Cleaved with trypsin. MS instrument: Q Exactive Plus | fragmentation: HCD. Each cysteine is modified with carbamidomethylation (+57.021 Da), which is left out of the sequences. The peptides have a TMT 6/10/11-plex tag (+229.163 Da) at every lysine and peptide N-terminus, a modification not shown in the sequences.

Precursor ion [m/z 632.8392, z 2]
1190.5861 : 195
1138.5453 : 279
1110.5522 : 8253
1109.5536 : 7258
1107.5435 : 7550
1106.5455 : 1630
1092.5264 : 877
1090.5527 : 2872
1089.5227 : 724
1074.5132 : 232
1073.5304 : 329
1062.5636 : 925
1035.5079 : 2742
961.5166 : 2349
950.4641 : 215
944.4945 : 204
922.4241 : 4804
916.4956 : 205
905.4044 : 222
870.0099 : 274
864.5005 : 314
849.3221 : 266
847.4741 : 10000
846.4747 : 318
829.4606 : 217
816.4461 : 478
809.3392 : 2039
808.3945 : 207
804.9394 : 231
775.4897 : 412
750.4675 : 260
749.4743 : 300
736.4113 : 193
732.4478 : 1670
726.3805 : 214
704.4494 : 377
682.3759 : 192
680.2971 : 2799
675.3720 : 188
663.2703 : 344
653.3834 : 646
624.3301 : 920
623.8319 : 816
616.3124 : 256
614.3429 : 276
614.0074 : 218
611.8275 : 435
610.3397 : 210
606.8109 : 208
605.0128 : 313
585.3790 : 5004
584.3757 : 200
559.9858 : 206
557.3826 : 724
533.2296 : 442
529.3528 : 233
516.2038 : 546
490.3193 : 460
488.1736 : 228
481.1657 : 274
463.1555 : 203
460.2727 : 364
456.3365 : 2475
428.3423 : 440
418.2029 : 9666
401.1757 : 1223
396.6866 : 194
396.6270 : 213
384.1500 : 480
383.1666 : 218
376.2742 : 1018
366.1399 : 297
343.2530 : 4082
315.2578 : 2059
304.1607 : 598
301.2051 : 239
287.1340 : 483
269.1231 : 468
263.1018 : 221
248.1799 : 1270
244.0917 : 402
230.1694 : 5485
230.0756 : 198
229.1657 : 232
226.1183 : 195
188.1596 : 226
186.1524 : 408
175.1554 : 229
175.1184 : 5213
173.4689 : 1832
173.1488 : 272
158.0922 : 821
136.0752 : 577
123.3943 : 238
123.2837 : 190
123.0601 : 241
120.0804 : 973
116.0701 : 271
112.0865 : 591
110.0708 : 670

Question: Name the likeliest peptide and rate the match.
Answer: LLEFDNER, firm

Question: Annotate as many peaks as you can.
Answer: 175.1184 [y1 +R]; 304.1607 [y2 +E]; 418.2029 [y3 +N]; 533.2296 [y4 +D]; 680.2971 [y5 +F]; 809.3392 [y6 +E]; 922.4241 [y7 +L]; 343.2530 [b1 +L]; 456.3365 [b2 +L]; 585.3790 [b3 +E]; 732.4478 [b4 +F]; 847.4741 [b5 +D]; 961.5166 [b6 +N]; 1090.5527 [b7 +E]; 158.0922 [y1-NH3]; 287.1340 [y2-NH3]; 401.1757 [y3-NH3]; 516.2038 [y4-NH3]; 663.2703 [y5-NH3]; 905.4044 [y7-NH3]; 829.4606 [b5-H2O]; 944.4945 [b6-NH3]; 1073.5304 [b7-NH3]; 315.2578 [a1]; 428.3423 [a2]; 557.3826 [a3]; 704.4494 [a4]; 1062.5636 [a7]; 623.8319 [prec-H2O^2+]; 624.3301 [prec-NH3^2+]; 230.0756 [int DN]; 244.0917 [int NE]; 263.1018 [int FD]; 112.0865 [imm(R-NH3)]; 120.0804 [imm(F)]; 230.1694 [cleaved tag]

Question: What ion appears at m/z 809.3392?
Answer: The identity of the m/z 809.3392 peak is y6: the last 6 residues (EFDNER), charge 1+.

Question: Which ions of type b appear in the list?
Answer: b1, b2, b3, b4, b5, b6 and b7.

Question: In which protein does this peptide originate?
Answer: H/ACA ribonucleoprotein complex subunit CBF5 (CBF5, G0SGK0, Chaetomium thermophilum), residues 186 to 193.

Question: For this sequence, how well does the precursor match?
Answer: Theory gives m/z 632.8404; the error is then -1.9 ppm.